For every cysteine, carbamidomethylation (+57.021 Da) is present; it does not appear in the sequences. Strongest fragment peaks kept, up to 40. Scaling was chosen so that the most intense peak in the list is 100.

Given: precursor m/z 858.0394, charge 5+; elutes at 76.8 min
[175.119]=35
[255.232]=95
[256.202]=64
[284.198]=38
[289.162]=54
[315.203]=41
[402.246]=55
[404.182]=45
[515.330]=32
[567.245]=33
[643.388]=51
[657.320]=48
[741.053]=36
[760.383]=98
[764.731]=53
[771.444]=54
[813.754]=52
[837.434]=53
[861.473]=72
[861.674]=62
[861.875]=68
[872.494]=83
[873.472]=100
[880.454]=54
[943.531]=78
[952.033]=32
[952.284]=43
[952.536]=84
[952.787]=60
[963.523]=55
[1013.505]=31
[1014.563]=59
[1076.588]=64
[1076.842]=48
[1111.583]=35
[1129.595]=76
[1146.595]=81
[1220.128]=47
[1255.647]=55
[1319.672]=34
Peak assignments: 175.119: y1, 289.162: y2, 402.246: y3, 515.330: y4, 643.388: y5, 741.053: b20^3, 764.731: b21^3, 771.444: y6, 813.754: b22^3, 837.434: b23^3, 872.494: y7, 943.531: y8, 1014.563: y9, 1111.583: y10-H2O, 1129.595: y10, 1146.595: b21^2, 1220.128: b22^2, 1255.647: b23^2, 1319.672: b24^2
Best match: AMKQVAGSM(ox)KLELAQYREVAAFAQFGSDLDAATQQLLNR, probability 0.50; alternatively AM(ox)KQVAGSMKLELAQYREVAAFAQFGSDLDAATQQLLNR, probability 0.40
The fragments leave the site open.
Protein match: ATP synthase subunit alpha, mitochondrial (blw, P35381)
Position in protein: 424-462

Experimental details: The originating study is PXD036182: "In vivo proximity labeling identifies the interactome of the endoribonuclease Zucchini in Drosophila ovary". The sample was taken from Drosophila melanogaster. Ovaries lysed in SDS, acetone precipitated, urea denatured, reduced, alkylated, trypsin digested; biotinylated peptides enriched on streptavidin beads and eluted with acetonitrile/TFA; label-free LC-MS/MS on Orbitrap Eclipse. Experimental condition: material: ovary; genotype: transgenic Zucchini-TurboID; treatment: bait: Zucchini-TurboID; extract: streptavidin-enriched biotinylated peptides. Cleaved with trypsin. Fragmentation by HCD; spectra measured on Orbitrap Eclipse.